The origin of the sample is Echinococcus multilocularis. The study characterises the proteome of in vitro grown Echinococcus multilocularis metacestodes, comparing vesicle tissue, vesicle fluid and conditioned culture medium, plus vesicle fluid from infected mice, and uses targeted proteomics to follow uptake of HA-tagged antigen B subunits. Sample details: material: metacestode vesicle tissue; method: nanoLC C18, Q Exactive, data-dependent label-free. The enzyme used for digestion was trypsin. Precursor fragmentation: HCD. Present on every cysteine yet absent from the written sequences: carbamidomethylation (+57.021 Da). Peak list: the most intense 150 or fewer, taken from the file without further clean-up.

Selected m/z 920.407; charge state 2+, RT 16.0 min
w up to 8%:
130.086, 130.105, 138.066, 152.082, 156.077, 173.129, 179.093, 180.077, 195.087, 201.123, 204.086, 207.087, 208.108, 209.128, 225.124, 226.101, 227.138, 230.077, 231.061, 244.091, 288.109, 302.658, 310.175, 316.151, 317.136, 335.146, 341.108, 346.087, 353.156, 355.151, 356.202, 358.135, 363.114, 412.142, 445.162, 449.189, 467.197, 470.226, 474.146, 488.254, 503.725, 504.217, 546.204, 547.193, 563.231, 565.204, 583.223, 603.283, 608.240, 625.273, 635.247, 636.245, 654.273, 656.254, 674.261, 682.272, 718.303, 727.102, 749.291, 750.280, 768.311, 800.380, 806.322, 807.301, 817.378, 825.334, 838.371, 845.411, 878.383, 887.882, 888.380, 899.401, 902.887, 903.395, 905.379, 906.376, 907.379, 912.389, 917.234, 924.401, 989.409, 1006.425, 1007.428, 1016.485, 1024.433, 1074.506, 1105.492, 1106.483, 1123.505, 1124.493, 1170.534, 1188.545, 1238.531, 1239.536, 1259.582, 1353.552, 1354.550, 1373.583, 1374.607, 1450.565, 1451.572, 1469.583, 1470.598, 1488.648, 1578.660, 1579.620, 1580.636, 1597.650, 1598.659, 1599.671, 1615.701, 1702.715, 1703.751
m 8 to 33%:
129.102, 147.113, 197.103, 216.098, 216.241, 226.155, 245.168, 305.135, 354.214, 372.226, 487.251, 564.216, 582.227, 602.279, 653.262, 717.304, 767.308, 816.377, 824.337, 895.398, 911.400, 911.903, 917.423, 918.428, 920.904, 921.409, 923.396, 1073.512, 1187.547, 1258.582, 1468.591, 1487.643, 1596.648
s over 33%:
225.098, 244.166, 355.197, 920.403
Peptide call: HSQNDANGVTVDDDQPK
Confidence: 99%
Chemical formula: C73H114N24O32; Theoretical neutral mass: 1838.8031 Da; Share of listed intensity explained: 83%; Cleavages seen: 16 of 16; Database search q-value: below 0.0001; Organism: Echinococcus multilocularis; Precursor neutral mass: 1838.799 Da; Residues whose order the peaks leave open: none
Marked peaks:
| m/z | ion |
|---|---|
| 129.102 | y1-H2O |
| 130.086 | y1-NH3 |
| 130.105 | y1-H2O M+1 |
| 147.113 | y1 |
| 173.129 | int. VT-CO |
| 197.103 | a2 |
| 201.123 | int. VT |
| 207.087 | b2-H2O |
| 216.098 | int. SQ |
| 225.098 | b2 |
| 226.101 | b2 M+1 |
| 226.155 | y2-H2O |
| 227.138 | y2-NH3 |
| 230.077 | int. ND |
| 231.061 | int. DD |
| 244.091 | int. DQ |
| 244.166 | y2 |
| 245.168 | y2 M+1 |
| 316.151 | int. TVD |
| 335.146 | b3-H2O |
| 346.087 | int. DDD |
| 353.156 | b3 |
| 354.214 | y3-H2O |
| 355.197 | y3-NH3 |
| 356.202 | y3-NH3 M+1 |
| 358.135 | int. QND |
| 372.226 | y3 |
| 449.189 | b4-H2O |
| 467.197 | b4 |
| 470.226 | y4-NH3 |
| 474.146 | int. DDDQ |
| 487.251 | y4 |
| 488.254 | y4 M+1 |
| 503.725 | b10-H2O²⁺ |
| 504.217 | b10-NH3²⁺ |
| 564.216 | b5-H2O |
| 565.204 | b5-NH3 |
| 582.227 | b5 |
| 602.279 | y5 |
| 603.283 | y5 M+1 |
| 635.247 | b6-H2O |
| 653.262 | b6 |
| 717.304 | y6 |
| 718.303 | y6 M+1 |
| 749.291 | b7-H2O |
| 750.280 | b7-NH3 |
| 767.308 | b7 |
| 768.311 | b7 M+1 |
| 806.322 | b8-H2O |
| 807.301 | b8-NH3 |
| 816.377 | y7 |
| 817.378 | y7 M+1 |
| 824.337 | b8 |
| 825.334 | b8 M+1 |
| 895.398 | a9 |
| 899.401 | y8-H2O |
| 905.379 | b9-H2O |
| 906.376 | b9-NH3 |
| 907.379 | b9-NH3 M+1 |
| 911.400 | prec-H2O²⁺ |
| 911.903 | prec-NH3²⁺ |
| 917.423 | y8 |
| 918.428 | y8 M+1 |
| 920.403 | prec²⁺ |
| 920.904 | prec²⁺ M+1 |
| 921.409 | prec²⁺ M+2 |
| 923.396 | b9 |
| 924.401 | b9 M+1 |
| 1006.425 | b10-H2O |
| 1007.428 | b10-H2O M+1 |
| 1016.485 | y9 |
| 1024.433 | b10 |
| 1073.512 | y10 |
| 1074.506 | y10 M+1 |
| 1105.492 | b11-H2O |
| 1123.505 | b11 |
| 1170.534 | y11-NH3 |
| 1187.547 | y11 |
| 1188.545 | y11 M+1 |
| 1238.531 | b12 |
| 1239.536 | b12 M+1 |
| 1258.582 | y12 |
| 1259.582 | y12 M+1 |
| 1353.552 | b13 |
| 1354.550 | b13 M+1 |
| 1450.565 | b14-H2O |
| 1451.572 | b14-NH3 |
| 1468.591 | b14 |
| 1469.583 | b14 M+1 |
| 1470.598 | b14 M+2 |
| 1487.643 | y14 |
| 1488.648 | y14 M+1 |
| 1578.660 | b15-H2O |
| 1579.620 | b15-NH3 |
| 1580.636 | b15-NH3 M+1 |
| 1596.648 | b15 |
| 1597.650 | b15 M+1 |
| 1598.659 | y15-NH3 |
| 1599.671 | y15-NH3 M+1 |
| 1615.701 | y15 |
| 1702.715 | y16 |